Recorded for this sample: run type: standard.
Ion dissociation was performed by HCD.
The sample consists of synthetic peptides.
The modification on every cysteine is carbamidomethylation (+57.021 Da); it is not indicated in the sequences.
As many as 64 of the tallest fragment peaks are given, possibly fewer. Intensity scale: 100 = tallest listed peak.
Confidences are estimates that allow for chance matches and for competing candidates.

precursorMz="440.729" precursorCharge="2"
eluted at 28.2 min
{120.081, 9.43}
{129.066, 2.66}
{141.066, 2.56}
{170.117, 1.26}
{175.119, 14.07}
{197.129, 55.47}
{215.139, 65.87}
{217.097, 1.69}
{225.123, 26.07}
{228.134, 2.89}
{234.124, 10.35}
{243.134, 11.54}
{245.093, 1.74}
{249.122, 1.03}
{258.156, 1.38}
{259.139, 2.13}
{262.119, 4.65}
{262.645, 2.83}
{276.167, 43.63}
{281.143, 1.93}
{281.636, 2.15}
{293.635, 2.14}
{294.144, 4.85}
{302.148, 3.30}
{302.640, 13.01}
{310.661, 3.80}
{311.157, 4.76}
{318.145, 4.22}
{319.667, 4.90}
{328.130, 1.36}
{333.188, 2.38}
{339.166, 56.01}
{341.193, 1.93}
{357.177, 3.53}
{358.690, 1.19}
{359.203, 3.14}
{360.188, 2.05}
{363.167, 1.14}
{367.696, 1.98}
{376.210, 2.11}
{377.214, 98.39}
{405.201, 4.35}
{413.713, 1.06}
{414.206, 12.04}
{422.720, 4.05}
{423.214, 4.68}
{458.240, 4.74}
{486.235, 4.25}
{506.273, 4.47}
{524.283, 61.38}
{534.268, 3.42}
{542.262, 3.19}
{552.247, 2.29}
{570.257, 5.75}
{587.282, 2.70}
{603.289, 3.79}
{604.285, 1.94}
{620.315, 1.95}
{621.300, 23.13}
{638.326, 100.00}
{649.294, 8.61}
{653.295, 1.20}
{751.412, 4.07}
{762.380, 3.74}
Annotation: 175.12 y1 +R, 276.17 y2 +T, 377.21 y3 +T, 524.28 y4 +F, 262.65 y4++, 638.33 y5 +N, 319.67 y5++, 751.41 y6 +L, 376.21 y6++, 243.13 b2 +EL, 357.18 b3 +N, 258.16 y2-H2O, 259.14 y2-NH3, 359.20 y3-H2O, 360.19 y3-NH3, 506.27 y4-H2O, 620.32 y5-H2O, 621.30 y5-NH3, 310.66 y5-H2O++, 311.16 y5-NH3++, 367.70 y6-NH3++, 225.12 b2-H2O, 339.17 b3-H2O, 486.24 b4-H2O, 587.28 b5-H2O, 215.14 a2, 228.13 internal-LN, 234.12 internal-NF-CO, 249.12 internal-FT, 262.12 internal-NF, 363.17 internal-NFT, 120.08 imm F
Candidate: ELNFTTR
Certainty: firm
Lower-ranked matches: none
Modified residues: none
Chemical formula: C38H61N11O13
Calculated mass: 879.4450 Da
Intensity explained: 77%
Bonds covered: 6 of 6
Precursor neutral mass: 879.443 Da